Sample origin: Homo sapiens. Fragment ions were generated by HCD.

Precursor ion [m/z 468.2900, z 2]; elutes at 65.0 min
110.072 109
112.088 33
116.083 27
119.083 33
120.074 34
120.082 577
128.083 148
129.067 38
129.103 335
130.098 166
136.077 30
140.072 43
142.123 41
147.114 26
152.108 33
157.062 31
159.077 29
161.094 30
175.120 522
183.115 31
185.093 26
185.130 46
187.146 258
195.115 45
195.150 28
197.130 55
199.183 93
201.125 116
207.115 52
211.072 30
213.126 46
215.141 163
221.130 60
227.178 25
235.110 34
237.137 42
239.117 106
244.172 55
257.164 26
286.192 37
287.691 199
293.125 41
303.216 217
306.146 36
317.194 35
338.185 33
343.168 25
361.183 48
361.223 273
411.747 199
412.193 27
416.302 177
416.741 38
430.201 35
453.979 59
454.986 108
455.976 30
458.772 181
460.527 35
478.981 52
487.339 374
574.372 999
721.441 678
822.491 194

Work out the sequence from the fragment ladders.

For the precursor at m/z 468.2900 in charge state 2+, the neutral mass is 934.565 Da.

y series from the C-terminal end, starting value H2O + H+ (19.018):
y1 175.120: +156.102 = R
y2 303.216: +128.096 = K
y3 416.302: +113.086 = L/I
y4 487.339: +71.037 = A
y5 574.372: +87.033 = S
y6 721.441: +147.069 = F
y7 822.491: +101.050 = T
Beyond the last y ion, up to the whole peptide (MH+): 113.08 = L/I

LTFSALKR is the matched peptide, and its calculated mass is 934.560 Da. The mass differences alone cannot distinguish L from I.

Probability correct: 99%
Interpreted peaks:
112.088 → imm R-NH3
120.082 → imm F
159.077 → int. SA
175.120 → y1+
185.130 → int. AL
187.146 → a2+
197.130 → b2-H2O+
207.115 → int. FS-CO
215.141 → b2+
235.110 → int. FS
244.172 → y4++
286.192 → y2-NH3+
287.691 → y5++
303.216 → y2+
306.146 → int. FSA
361.223 → y6++
411.747 → y7++
416.302 → y3+
487.339 → y4+
574.372 → y5+
721.441 → y6+
822.491 → y7+